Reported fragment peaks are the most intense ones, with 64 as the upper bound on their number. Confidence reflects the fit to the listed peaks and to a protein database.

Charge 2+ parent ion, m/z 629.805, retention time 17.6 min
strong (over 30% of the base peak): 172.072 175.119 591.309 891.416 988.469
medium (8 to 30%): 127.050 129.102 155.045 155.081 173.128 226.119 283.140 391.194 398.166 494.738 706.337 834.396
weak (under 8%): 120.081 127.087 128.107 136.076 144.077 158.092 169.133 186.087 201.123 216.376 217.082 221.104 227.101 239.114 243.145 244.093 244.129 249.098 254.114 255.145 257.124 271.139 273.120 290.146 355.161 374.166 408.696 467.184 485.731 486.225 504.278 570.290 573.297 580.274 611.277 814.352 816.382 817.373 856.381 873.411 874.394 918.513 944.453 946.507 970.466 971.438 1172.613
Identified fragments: [(175.119, "y1 +R"), (290.146, "y2 +D"), (391.194, "y3 +T"), (504.278, "y4 +L"), (591.309, "y5 +S"), (706.337, "y6 +D"), (834.396, "y7 +Q"), (891.416, "y8 +G"), (988.469, "y9 +P"), (494.738, "y9(2+)"), (172.072, "b2 +GN"), (271.139, "b3 +V"), (158.092, "y1-NH3"), (273.120, "y2-NH3"), (374.166, "y3-NH3"), (573.297, "y5-H2O"), (816.382, "y7-H2O"), (817.373, "y7-NH3"), (408.696, "y7-H2O(2+)"), (873.411, "y8-H2O"), (874.394, "y8-NH3"), (970.466, "y9-H2O"), (971.438, "y9-NH3"), (485.731, "y9-H2O(2+)"), (486.225, "y9-NH3(2+)"), (155.045, "b2-NH3"), (254.114, "b3-NH3"), (144.077, "a2"), (243.145, "a3"), (127.087, "int(PG-CO)"), (155.081, "int(PG)"), (173.128, "int(SL-CO)"), (186.087, "int(GQ)"), (201.123, "int(SL)"), (217.082, "int(TD)"), (244.093, "int(QD)"), (283.140, "int(PGQ)"), (398.166, "int(PGQD)")]
Best hit: GNVPGQDSLTDR
Assignment confidence: 99%
PTMs: none | Share of listed intensity explained: 84% | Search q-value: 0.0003

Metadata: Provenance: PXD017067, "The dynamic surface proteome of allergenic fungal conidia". Sample details: organism: Alternaria alternata; material: resting conidia. The sample was digested using trypsin. Run on Q Exactive.